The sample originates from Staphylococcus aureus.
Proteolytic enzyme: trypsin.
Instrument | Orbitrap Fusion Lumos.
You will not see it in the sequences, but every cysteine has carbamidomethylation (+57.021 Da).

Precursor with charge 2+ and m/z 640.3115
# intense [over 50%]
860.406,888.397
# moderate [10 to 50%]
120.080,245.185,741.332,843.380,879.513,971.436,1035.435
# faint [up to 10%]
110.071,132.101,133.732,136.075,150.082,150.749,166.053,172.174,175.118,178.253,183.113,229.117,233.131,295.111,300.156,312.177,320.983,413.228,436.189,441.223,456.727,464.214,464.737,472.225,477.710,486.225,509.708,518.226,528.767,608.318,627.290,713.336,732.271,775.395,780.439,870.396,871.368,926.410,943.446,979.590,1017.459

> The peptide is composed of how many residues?
Its length is 11 residues.

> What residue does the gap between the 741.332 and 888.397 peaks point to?
The separation is 147.065, consistent with phenylalanine (F) at residue mass 147.068.

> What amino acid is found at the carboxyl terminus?
Leucine or isoleucine (L/I)

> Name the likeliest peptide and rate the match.
FGVHGENFM[Oxidation]IL
Confidence: firm, 99%

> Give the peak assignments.
| m/z | ion |
|---|---|
| 110.071 | H immonium |
| 120.080 | F immonium |
| 132.101 | y1+ |
| 245.185 | y2+ |
| 295.111 | internal FM[Oxidation] |
| 413.228 | a4+ |
| 436.189 | b8-NH3++ |
| 441.223 | b4+ |
| 509.708 | b9-NH3++ |
| 518.226 | b9++ |
| 627.290 | b6+ |
| 713.336 | a7+ |
| 741.332 | b7+ |
| 775.395 | y7-CH4SO+ |
| 860.406 | a8+ |
| 870.396 | b8-H2O+ |
| 871.368 | b8-NH3+ |
| 888.397 | b8+ |
| 971.436 | b9-CH4SO+ |
| 1035.435 | b9+ |